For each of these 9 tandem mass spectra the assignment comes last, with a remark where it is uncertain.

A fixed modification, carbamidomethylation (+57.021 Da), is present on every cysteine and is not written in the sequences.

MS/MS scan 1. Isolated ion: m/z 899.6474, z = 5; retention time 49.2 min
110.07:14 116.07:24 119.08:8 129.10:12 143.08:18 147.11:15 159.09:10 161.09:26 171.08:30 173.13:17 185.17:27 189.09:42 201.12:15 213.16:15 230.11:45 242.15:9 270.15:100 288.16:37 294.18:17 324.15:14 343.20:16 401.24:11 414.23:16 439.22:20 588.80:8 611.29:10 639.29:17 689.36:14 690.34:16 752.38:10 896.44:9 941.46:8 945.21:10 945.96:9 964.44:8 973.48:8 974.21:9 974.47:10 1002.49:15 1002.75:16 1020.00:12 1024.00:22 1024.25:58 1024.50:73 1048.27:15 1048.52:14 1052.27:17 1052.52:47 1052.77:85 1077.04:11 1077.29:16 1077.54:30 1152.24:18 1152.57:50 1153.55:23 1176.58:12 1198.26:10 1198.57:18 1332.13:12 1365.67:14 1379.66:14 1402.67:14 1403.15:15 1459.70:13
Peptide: STVLSLDWHPNN[Deamidated]VLLAAGSCDFKCRIFSAYIKEVEERPA
Confidence: 0.25
Runners-up: STVLSLDWHPN[Deamidated]NVLLAAGSCDFKCRIFSAYIKEVEERPA (0.25); STVLSLDWHPNNVLLAAGSCDFKCRIFSAYIKEVEERPA with an M+1 precursor (0.05)
Labelled peaks (first sequence): 270.15: b3-H2O | 1152.57: y30+++ | 189.09: b2 | 288.16: b3 | 171.08: b2-H2O | 161.09: a2 | 1402.67: y24++ | 1365.67: b12 | 110.07: immonium H | 401.24: b4 | 1198.26: y31+++ | 159.09: immonium W

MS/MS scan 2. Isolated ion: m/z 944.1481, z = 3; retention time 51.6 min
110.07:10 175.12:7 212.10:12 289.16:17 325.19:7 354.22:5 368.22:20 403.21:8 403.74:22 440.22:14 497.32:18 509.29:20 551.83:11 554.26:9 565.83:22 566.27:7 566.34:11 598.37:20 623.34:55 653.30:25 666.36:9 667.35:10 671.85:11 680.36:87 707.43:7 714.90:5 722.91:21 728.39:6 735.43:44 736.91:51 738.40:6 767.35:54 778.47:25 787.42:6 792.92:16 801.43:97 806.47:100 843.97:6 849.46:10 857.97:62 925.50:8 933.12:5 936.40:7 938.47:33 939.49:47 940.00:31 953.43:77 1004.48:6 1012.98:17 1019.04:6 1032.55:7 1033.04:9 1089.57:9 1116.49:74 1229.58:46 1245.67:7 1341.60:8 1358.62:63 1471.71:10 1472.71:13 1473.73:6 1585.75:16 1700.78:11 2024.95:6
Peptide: RNIITHAPNLDNIELYWNSYNNR
Confidence: 0.99
Mass error: +9.8 ppm | Explained intensity: 88%
Labelled peaks: 806.47: b7 | 801.43: b14++ | 680.36: b12++ | 953.43: y7 | 1116.49: y8 | 1358.62: y10 | 857.97: b15++ | 623.34: b11++ | 767.35: y6 | 736.91: b13++ | 1229.58: y9 | 735.43: b6 | 938.47: parent-NH3+++ | 778.47: a7 | 653.30: y5 | 403.74: b7++ | 565.83: b10++ | 368.22: b6++ | 509.29: b9++ | 598.37: b5 | 497.32: b4 | 1012.98: y16++ | 289.16: y2 | 792.92: b14-NH3++ | 1585.75: y12 | 440.22: int PNLD | 1472.71: y11 isotope | 212.10: int PN | 1700.78: y13 | 671.85: b12-NH3++ | 1471.71: y11 | 667.35: int PNLDNI | 110.07: immonium H | 849.46: b15-NH3++ | 554.26: int PNLDN | 1033.04: b17++ isotope | 1089.57: b18++ | 403.21: y3 | 1341.60: y10-NH3 | 325.19: int PNL | 936.40: y7-NH3 | 707.43: a6 | 175.12: y1 | 1032.55: b17++ | 566.27: y4 | 1245.67: b11 | 1004.48: y16-NH3++ | 728.39: b13-NH3++ | 2024.95: y16

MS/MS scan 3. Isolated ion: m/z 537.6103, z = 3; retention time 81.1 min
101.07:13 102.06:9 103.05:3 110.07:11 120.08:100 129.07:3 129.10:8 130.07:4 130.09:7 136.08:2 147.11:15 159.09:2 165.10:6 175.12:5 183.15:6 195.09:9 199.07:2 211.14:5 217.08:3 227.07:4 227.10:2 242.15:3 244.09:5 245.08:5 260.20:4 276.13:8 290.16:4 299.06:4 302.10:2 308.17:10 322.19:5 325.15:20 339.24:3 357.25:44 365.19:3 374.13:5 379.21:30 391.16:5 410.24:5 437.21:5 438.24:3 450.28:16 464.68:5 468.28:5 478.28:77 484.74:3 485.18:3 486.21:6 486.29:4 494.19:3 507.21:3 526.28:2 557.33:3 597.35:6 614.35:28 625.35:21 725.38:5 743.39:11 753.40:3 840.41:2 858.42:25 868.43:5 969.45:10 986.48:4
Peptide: HGLAVFQDEGAEPLK
Confidence: 0.99
Mass error: -0.6 ppm | Explained intensity: 85%
Labelled peaks: 120.08: immonium F | 478.28: b5 | 357.25: y3 | 379.21: b4 | 614.35: y6 | 858.42: y8 | 625.35: b6 | 450.28: a5 | 147.11: y1 | 101.07: immonium Q | 110.07: immonium H | 743.39: y7 | 308.17: b3 | 969.45: y9-NH3 | 102.06: immonium E | 195.09: b2 | 276.13: int FQ | 129.10: y1-H2O | 130.09: y1-NH3 | 183.15: int PL-CO | 597.35: a6 | 244.09: int QD | 211.14: int PL | 391.16: int FQD | 468.28: y4-H2O | 868.43: b8 | 725.38: y7-H2O | 245.08: int DE | 260.20: y2 | 227.07: int DE-H2O | 486.29: y4 | 986.48: y9 | 290.16: b3-H2O | 217.08: int DE-CO | 753.40: b7 | 129.07: int GA | 557.33: y5 | 484.74: y9-H2O++ | 242.15: int GLA | 339.24: y3-H2O | 302.10: int DEG | 840.41: y8-H2O | 227.10: int EP

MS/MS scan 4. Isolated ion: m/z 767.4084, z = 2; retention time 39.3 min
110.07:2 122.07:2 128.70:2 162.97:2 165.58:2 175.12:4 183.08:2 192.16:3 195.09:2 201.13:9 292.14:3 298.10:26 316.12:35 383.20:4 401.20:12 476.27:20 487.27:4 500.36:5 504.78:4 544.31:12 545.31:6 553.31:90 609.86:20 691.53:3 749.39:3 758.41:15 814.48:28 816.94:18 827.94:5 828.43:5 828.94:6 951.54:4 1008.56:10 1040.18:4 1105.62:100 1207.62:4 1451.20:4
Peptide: EADIPGHGQEVLIR
Confidence: 0.99
Mass error: +4.9 ppm | Explained intensity: 81%
Labelled peaks: 1105.62: y10 | 553.31: y10++ | 316.12: b3 | 814.48: y7 | 298.10: b3-H2O | 609.86: y11++ | 476.27: y8++ | 758.41: parent-H2O++ | 544.31: y10-H2O++ | 1008.56: y9 | 500.36: y4 | 383.20: int DIPG | 951.54: y8 | 504.78: y9++ | 175.12: y1 | 292.14: int PGH | 183.08: b2-H2O | 110.07: immonium H | 195.09: int GH

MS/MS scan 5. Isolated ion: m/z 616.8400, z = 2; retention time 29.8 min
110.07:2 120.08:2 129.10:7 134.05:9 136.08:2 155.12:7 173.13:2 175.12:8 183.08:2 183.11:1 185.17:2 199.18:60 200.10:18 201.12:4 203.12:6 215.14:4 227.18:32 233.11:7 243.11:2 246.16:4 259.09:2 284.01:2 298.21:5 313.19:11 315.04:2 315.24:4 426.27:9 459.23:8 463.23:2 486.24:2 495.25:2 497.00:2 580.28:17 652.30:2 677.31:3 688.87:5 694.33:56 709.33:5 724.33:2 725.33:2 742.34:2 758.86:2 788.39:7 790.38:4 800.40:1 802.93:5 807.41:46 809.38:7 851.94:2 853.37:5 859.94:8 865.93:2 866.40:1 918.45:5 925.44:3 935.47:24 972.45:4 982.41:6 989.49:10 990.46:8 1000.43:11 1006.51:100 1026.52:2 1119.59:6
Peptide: IIAQINGNYAR
Confidence: 0.99
Mass error: -1.5 ppm | Explained intensity: 70%
Labelled peaks: 1006.51: y9 | 199.18: a2 | 694.33: y6 | 807.41: y7 | 227.18: b2 | 935.47: y8 | 200.10: int AQ | 580.28: y5 | 313.19: int IAQ | 989.49: y9-NH3 | 426.27: b4 | 175.12: y1 | 1119.59: y10 | 298.21: b3 | 918.45: y8-NH3 | 790.38: y7-NH3 | 246.16: y2 | 136.08: immonium Y | 495.25: y9-NH3++

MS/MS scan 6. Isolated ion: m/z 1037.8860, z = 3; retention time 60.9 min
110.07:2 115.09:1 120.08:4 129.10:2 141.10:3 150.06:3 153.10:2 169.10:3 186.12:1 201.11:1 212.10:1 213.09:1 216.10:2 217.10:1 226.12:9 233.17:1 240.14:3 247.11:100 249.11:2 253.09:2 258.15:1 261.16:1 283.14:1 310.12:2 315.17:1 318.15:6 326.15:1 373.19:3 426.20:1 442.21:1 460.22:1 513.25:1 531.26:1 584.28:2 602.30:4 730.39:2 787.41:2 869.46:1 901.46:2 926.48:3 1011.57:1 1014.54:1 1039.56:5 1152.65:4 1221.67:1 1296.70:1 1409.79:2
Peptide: GSLFLVDHGILSGIQTNVINGKPQFSAAPM
Confidence: 0.90
Mass error: +4.5 ppm | Explained intensity: 86%
Labelled peaks: 247.11: y2 | 226.12: int PQ | 318.15: y3 | 1039.56: b10 | 1152.65: b11 | 602.30: int PQFSAA | 120.08: immonium F | 373.19: int PQF | 169.10: int AP | 240.14: b3-H2O | 150.06: y1 | 926.48: b9 | 141.10: int AP-CO | 1409.79: b14 | 253.09: int DH | 310.12: int DHG | 216.10: int TN | 110.07: immonium H | 258.15: b3 | 531.26: int PQFSA | 1221.67: b12-H2O | 869.46: b8 | 1296.70: b13 | 1011.57: a10 | 315.17: int TNV | 460.22: int PQFS | 186.12: int GK | 233.17: int LF-CO | 261.16: int LF

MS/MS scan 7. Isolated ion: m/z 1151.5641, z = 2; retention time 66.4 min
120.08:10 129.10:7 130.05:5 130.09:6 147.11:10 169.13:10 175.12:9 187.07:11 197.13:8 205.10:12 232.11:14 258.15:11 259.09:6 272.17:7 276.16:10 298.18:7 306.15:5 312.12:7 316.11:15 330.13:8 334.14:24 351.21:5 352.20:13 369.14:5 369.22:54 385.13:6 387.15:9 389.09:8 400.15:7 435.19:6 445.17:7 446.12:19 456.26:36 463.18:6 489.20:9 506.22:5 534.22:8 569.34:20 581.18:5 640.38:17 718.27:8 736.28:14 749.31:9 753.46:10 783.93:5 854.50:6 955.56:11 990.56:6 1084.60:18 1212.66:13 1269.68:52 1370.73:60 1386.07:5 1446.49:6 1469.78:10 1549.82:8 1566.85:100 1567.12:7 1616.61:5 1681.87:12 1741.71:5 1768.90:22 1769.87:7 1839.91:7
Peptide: FGEEASDPVTGQETTLALSPPR
Confidence: 0.99
Mass error: +0.5 ppm | Explained intensity: 79%
Labelled peaks: 1566.85: y15 | 1370.73: y13 | 369.22: y3 | 1269.68: y12 | 456.26: y4 | 334.14: b3 | 1768.90: y17 | 569.34: y5 | 1084.60: y10 | 640.38: y6 | 316.11: int GEE | 736.28: b7 | 352.20: y3-NH3 | 1212.66: y11 | 1681.87: y16 | 205.10: b2 | 187.07: int GE | 955.56: y9 | 258.15: int VTG | 169.13: int PV-CO | 753.46: y7 | 120.08: immonium F | 175.12: y1 | 387.15: int GEEA | 330.13: int EEA | 534.22: b5 | 197.13: int PV | 718.27: b7-H2O | 1549.82: y15-NH3 | 272.17: y2 | 312.12: int EEA-H2O | 445.17: b4-H2O | 298.18: int PVT | 259.09: int EE | 854.50: y8 | 435.19: a4 | 463.18: b4 | 506.22: a5 | 306.15: a3 | 351.21: y3-H2O | 783.93: y15++

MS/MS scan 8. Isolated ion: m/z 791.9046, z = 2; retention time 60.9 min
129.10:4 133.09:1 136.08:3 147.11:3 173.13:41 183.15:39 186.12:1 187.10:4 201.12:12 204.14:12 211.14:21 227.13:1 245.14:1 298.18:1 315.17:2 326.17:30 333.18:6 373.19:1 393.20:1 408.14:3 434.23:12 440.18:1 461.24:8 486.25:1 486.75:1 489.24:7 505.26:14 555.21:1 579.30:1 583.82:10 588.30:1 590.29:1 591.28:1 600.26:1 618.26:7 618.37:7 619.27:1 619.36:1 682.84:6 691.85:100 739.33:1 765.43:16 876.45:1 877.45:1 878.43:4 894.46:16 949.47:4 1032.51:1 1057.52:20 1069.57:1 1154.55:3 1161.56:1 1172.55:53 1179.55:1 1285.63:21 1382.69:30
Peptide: TVPLDYEFLATEGK
Confidence: 0.99
Mass error: +1.3 ppm | Explained intensity: 86%
Labelled peaks: 691.85: y12++ | 1172.55: y10 | 173.13: a2 | 183.15: int PL-CO | 1382.69: y12 | 326.17: int PLD | 211.14: int PL | 1285.63: y11 | 1057.52: y9 | 894.46: y8 | 505.26: y5 | 434.23: y4 | 201.12: b2 | 204.14: y2 | 461.24: int EFLA | 489.24: int PLDY | 682.84: y12-H2O++ | 333.18: y3 | 129.10: y1-H2O | 408.14: int DYE | 136.08: immonium Y | 1154.55: y10-H2O | 147.11: y1 | 315.17: y3-H2O | 298.18: b3 | 440.18: int YEF | 555.21: int DYEF | 186.12: y2-H2O | 876.45: y8-H2O

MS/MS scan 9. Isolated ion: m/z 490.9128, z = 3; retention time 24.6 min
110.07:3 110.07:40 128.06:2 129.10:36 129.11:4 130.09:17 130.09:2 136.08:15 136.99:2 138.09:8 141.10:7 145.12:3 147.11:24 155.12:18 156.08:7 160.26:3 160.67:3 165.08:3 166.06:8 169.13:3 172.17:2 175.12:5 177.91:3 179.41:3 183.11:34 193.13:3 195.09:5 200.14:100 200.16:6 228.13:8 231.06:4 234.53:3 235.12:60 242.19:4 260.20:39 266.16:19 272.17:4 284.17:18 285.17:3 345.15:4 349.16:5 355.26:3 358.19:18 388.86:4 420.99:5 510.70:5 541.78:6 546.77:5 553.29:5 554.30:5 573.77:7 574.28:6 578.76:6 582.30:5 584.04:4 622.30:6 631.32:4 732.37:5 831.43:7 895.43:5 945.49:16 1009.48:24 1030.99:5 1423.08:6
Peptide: NLPHNYTM[Oxidation]TVHK
Confidence: 0.99
Mass error: +5.5 ppm | Explained intensity: 48%
Labelled peaks: 200.14: a2 | 110.07: immonium H | 129.10: y1-H2O | 147.11: y1 | 1009.48: y8 | 266.16: y2-H2O | 284.17: y2 | 130.09: y1-NH3 | 136.08: immonium Y | 228.13: b2 | 573.77: y9++ | 622.30: y10++ | 895.43: y7 | 349.16: int PHN | 732.37: y6 | 631.32: y5

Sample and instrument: Sample organism: Homo sapiens. Fragment ions were generated by HCD.